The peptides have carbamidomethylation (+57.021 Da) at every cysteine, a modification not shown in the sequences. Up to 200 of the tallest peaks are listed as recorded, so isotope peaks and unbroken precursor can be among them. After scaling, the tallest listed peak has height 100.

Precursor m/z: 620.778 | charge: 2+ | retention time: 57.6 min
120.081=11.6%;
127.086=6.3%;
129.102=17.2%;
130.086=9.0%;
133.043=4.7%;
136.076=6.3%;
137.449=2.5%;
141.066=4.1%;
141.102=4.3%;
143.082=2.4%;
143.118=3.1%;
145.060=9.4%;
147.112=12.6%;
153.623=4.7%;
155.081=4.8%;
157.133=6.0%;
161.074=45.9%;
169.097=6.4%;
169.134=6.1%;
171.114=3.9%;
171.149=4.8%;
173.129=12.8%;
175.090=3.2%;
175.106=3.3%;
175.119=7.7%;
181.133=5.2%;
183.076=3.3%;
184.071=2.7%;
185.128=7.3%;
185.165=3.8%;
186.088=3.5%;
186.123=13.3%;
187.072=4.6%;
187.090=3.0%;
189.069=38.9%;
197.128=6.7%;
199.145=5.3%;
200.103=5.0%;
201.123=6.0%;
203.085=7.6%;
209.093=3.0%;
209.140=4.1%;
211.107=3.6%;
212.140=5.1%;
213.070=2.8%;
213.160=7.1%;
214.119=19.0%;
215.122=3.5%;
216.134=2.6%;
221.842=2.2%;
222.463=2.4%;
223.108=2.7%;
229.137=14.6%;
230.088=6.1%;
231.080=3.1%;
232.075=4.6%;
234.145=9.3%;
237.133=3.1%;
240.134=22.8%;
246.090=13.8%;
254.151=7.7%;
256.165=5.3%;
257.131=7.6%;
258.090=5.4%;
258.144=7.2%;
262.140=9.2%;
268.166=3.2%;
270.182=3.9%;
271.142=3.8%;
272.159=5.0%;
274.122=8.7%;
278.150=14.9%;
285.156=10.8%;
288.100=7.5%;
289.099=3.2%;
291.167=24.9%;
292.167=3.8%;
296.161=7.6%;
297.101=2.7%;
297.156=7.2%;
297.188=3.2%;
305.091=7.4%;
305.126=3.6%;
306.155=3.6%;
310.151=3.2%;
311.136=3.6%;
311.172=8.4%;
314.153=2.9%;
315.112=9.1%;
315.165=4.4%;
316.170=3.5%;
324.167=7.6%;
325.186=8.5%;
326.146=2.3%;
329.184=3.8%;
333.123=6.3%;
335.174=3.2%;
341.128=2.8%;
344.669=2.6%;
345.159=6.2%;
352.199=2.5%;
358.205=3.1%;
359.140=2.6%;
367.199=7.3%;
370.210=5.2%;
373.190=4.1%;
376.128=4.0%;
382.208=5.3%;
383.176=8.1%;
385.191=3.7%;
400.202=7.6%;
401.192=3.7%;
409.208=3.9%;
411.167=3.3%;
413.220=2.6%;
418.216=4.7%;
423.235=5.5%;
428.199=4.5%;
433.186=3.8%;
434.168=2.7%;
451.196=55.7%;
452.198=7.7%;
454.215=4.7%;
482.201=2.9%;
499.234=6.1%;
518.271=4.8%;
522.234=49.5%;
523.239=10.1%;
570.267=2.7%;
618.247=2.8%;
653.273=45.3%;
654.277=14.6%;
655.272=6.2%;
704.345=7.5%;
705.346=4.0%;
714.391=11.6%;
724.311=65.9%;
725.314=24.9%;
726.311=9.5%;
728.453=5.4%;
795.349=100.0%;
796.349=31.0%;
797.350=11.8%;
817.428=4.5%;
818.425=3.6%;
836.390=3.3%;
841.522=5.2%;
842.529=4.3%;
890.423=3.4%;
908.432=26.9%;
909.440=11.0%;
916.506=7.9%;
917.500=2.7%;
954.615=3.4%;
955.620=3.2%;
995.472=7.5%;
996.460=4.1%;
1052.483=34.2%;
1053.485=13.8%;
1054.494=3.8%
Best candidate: GMGSLAAMACGSK, probability 99%
Modifications: only the fixed ones
Cleavages seen: 11 of 12
Measured neutral mass: 1239.541 Da
Order not fixed by the main ion series: G1-M2
Assigned peaks: 129.102 (y1-H2O), 130.086 (y1-NH3), 133.043 (imm. C(cam)), 143.082 (int(AA)), 145.060 (int(GS)), 147.112 (y1), 157.133 (int(LA-CO)), 161.074 (a2), 173.129 (int(SL-CO)), 175.090 (int(AM-CO)), 185.128 (int(LA)), 189.069 (b2), 201.123 (int(SL)), 203.085 (int(AM)), 216.134 (y2-H2O), 232.075 (int(AC)), 234.145 (y2), 240.134 (int(GSL-H2O)), 246.090 (b3), 254.151 (int(SLA-H2O)), 256.165 (int(LAA)), 258.144 (int(GSL)), 272.159 (int(SLA)), 274.122 (int(AAM)), 289.099 (int(ACG)), 291.167 (y3), 305.091 (int(CGS)), 305.126 (a4), 315.112 (b4-H2O), 329.184 (int(GSLA)), 333.123 (b4), 345.159 (int(AAMA)), 376.128 (int(ACGS)), 428.199 (b5-H2O), 433.186 (y4-H2O), 434.168 (y4-NH3), 451.196 (y4), 452.198 (y4 isotope), 499.234 (b6-H2O), 522.234 (y5), 523.239 (y5 isotope), 570.267 (b7-H2O), 653.273 (y6), 654.277 (y6 isotope), 724.311 (y7), 725.314 (y7 isotope), 726.311 (y7 2nd isotope), 795.349 (y8), 796.349 (y8 isotope), 797.350 (y8 2nd isotope), 890.423 (y9-H2O), 908.432 (y9), 909.440 (y9 isotope), 995.472 (y10), 1052.483 (y11), 1053.485 (y11 isotope), 1054.494 (y11 2nd isotope)

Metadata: Sample conditions: organism: Clostridium kluyveri-dominated enrichment culture; material: cell pellet; medium: mineral medium. The protease here was trypsin. MS/MS on Q Exactive, fragmentation by HCD.